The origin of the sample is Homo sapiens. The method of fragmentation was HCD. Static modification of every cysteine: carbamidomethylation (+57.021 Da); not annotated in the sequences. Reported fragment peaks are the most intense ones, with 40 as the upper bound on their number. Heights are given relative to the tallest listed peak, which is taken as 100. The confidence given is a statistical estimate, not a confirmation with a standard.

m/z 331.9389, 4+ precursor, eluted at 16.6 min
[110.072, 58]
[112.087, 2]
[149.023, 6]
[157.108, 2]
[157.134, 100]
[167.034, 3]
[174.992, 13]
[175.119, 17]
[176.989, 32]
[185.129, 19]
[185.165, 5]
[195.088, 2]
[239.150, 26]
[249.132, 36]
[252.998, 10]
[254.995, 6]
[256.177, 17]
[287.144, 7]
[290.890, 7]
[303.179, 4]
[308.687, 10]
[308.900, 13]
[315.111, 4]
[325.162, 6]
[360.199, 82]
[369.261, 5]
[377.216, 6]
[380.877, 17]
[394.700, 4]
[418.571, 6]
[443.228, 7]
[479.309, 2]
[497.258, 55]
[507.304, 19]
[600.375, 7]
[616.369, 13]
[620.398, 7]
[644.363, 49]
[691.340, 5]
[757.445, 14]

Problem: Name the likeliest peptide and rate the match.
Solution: ALVRPPGHHGQR - high, 99%

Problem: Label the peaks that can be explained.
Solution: imm(H) (110.072), imm(R-NH3) (112.087), y1-H2O (157.108), a2 (157.134), y1 (175.119), b2 (185.129), internal-GH (195.088), y4²⁺ (249.132), internal-VR (256.177), y2 (303.179), y3 (360.199), internal-LVR (369.261), y10³⁺ (380.877), y7²⁺ (394.700), y11³⁺ (418.571), y8²⁺ (443.228), y4 (497.258), y6 (691.340)